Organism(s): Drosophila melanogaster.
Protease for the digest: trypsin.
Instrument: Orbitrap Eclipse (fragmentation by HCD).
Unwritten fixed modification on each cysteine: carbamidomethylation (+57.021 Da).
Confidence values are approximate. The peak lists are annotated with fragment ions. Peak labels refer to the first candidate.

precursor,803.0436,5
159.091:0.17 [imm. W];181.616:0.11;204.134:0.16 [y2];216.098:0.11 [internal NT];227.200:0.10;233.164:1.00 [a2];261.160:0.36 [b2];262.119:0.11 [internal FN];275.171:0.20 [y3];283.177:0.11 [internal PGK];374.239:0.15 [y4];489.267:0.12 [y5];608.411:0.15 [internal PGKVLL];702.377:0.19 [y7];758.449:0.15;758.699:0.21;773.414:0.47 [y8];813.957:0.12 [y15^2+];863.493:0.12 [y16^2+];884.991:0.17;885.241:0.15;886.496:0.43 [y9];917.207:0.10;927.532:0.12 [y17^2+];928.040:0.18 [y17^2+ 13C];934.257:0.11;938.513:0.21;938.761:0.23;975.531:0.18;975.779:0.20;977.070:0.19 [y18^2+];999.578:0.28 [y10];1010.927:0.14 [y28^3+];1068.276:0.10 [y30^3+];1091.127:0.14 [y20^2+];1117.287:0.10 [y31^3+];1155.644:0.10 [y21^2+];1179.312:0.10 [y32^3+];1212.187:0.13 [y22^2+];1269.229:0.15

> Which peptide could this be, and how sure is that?
  IFNTWM(ox)GDPGKVLLLEEVVKVIQEEKLLANVDVAGK [98%]

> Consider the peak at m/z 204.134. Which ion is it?
m/z 204.134 corresponds to y2, i.e. the last 2 residues (GK), charge 1+.

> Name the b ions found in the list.
b2.

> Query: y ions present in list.
y2, y3, y4, y5, y7, y8, y9, y10, y15, y16, y17, y18, y20, y21, y22, y28, y30, y31 and y32.